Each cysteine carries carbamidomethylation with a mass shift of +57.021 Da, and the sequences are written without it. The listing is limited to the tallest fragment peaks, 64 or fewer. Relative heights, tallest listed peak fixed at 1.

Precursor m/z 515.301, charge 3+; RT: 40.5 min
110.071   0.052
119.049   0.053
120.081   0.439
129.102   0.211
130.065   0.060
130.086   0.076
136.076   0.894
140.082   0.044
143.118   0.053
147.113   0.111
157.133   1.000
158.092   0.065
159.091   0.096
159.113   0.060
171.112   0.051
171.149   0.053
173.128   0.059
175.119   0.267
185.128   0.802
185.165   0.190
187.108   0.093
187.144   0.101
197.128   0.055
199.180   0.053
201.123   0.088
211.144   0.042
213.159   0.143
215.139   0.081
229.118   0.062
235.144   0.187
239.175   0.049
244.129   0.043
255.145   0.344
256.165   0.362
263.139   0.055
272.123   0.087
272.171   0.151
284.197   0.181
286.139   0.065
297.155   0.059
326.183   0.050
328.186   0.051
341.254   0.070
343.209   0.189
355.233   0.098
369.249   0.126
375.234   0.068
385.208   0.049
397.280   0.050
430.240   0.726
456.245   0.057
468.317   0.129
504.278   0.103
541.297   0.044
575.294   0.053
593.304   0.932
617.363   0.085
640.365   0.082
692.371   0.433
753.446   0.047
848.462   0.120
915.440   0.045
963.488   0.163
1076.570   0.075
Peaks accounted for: 175.12 y1 +R, 272.17 y2 +P, 343.21 y3 +A, 430.24 y4 +S, 593.30 y5 +Y, 297.16 y5(2+), 692.37 y6 +V, 848.46 y8 +GV, 963.49 y9 +D, 1076.57 y10 +L, 185.13 b2 +AI, 256.17 b3 +A, 369.25 b4 +I, 468.32 b5 +V, 753.45 b8 +LDG, 158.09 y1-17, 255.15 y2-17, 326.18 y3-17, 575.29 y5-18, 157.13 a2, 341.25 a4, 185.17 int(IV-28), 201.12 int(LD-28), 213.16 int(IV), 229.12 int(LD), 235.14 int(VY-28), 263.14 int(VY), 272.12 int(DGV), 284.20 int(AIV), 286.14 int(LDG), 328.19 int(VLD), 385.21 int(VLDG), 397.28 int(IAIV), 136.08 imm. Y
Rank 1: AIAIVLDGVVYSAPR - confident
Modifications: none
Chemical formula: C71H118N18O20
Share of listed intensity explained: 77%
Bonds covered: 13 of 14
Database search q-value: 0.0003
Observed mass: 1542.881 Da
Stretches of unproven order: A1-I2

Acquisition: Protein cleavage by trypsin. Acquisition: HCD on Q Exactive.